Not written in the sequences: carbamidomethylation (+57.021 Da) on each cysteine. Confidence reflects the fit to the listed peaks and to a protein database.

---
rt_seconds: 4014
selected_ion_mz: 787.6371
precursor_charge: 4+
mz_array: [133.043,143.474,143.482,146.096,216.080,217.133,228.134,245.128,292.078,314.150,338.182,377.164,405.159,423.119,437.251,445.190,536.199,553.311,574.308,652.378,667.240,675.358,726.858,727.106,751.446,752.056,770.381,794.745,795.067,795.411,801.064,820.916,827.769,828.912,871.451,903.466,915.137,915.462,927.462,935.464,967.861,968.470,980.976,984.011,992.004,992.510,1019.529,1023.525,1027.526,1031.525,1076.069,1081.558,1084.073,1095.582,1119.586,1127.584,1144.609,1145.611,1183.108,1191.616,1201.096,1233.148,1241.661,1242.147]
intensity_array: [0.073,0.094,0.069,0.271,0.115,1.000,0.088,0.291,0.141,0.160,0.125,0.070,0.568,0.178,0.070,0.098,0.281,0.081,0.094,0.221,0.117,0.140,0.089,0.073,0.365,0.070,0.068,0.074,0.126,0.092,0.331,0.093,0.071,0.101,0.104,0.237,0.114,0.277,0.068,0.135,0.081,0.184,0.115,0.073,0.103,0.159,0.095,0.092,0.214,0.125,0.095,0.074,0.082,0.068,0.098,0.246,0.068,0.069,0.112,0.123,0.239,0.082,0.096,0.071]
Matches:
1. [+26.0157]-AFCMMVQSLAINVHDLM[+15.9949]LQDITHVYR: good, 85%
PTMs: an acetaldehyde adduct on the N-terminus and oxidation on M17 | Error: +0.6 ppm | Bonds covered: 18 of 25 | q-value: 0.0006 | Source protein: Condensin complex subunit 1 (dpy-28, Q9U2M1) | Taxon: Caenorhabditis elegans | Order not shown by the fragments: A1-F2, N12-V13, H14-M17, D20-I21, Y25-R26
Assigned peaks: 338.182 is y2, 437.251 is y3, 574.308 is y4, 675.358 is y5, 903.466 is y7, 1031.525 is y8, 1144.609 is y9, 828.912 is y13++, 935.464 is y15++, 992.004 is y16++, 1027.526 is y17++, 1084.073 is y18++, 1127.584 is y19++, 752.056 is y19+++, 1191.616 is y20++, 794.745 is y20+++, 827.769 is y21+++, 871.451 is y22+++, 968.470 is y24+++, 245.128 is b2, 405.159 is b3, 536.199 is b4, 667.240 is b5, 1095.582 is y19-CH4SO++, 1183.108 is y20-NH3++, 217.133 is a2, 377.164 is a3, 228.134 is int VQ, 292.078 is int CM, 423.119 is int CMM, 133.043 is immonium C(cam), 992.510 is y16++ isotope, 1145.611 is y9 isotope

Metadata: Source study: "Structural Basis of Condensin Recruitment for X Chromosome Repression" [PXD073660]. The biological source of the sample is Caenorhabditis elegans. Enzymatic digestion was performed using trypsin. Acquired on Orbitrap Ascend.